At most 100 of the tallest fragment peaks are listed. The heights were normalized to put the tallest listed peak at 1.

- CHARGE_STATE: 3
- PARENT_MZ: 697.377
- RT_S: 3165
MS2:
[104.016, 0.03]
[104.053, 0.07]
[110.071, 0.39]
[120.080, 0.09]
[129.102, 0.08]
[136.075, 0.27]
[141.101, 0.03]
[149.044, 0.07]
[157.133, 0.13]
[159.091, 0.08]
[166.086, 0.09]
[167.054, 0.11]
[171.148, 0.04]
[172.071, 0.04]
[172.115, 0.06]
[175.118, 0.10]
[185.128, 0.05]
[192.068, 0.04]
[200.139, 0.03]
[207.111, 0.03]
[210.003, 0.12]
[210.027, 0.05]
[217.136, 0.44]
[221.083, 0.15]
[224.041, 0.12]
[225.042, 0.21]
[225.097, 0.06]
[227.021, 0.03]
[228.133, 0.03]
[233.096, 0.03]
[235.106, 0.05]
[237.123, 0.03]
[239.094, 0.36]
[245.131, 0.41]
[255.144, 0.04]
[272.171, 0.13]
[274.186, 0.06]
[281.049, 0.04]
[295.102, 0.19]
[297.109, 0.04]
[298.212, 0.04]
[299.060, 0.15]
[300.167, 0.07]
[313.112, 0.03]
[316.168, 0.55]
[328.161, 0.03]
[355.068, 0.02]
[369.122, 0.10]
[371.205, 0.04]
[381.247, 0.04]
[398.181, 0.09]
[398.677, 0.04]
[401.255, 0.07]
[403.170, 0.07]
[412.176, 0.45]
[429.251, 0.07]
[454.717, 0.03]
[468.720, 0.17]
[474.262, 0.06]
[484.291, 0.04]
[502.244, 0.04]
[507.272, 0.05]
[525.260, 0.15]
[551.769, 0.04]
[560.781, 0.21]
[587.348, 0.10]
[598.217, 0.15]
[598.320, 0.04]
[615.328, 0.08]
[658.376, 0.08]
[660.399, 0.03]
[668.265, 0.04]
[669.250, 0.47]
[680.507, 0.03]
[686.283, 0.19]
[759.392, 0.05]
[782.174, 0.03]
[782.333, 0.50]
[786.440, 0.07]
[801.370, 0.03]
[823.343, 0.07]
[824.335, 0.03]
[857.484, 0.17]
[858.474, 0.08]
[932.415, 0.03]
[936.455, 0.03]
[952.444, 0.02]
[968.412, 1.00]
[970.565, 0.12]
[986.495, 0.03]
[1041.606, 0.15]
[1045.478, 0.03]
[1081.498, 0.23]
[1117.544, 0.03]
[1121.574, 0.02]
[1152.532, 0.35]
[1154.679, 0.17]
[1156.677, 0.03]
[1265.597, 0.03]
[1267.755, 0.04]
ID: HSFNEAHILAIAQAIAEVR - 0.99
PTMs: none
Molecular formula: C93H148N28O27
Explained intensity: 32%
Order not shown by the fragments: H1-S2, F3-A6, A16-E17
Fragment assignments:
mz,ion
175.118,y1
274.186,y2
474.262,y4
587.348,y5
658.376,y6
786.440,y7
857.484,y8
429.251,y8 2+
970.565,y9
1041.606,y10
1154.679,y11
1267.755,y12
225.097,b2
686.283,b6
823.343,b7
412.176,b7 2+
468.720,b8 2+
525.260,b9 2+
560.781,b10 2+
598.217,b5-NH3
669.250,b6-NH3
403.170,b7-H2O 2+
551.769,b10-H2O 2+
298.212,internal ILA
110.071,Imm-H
120.080,Imm-F

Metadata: Digestion protease: trypsin. Run on Q Exactive HF.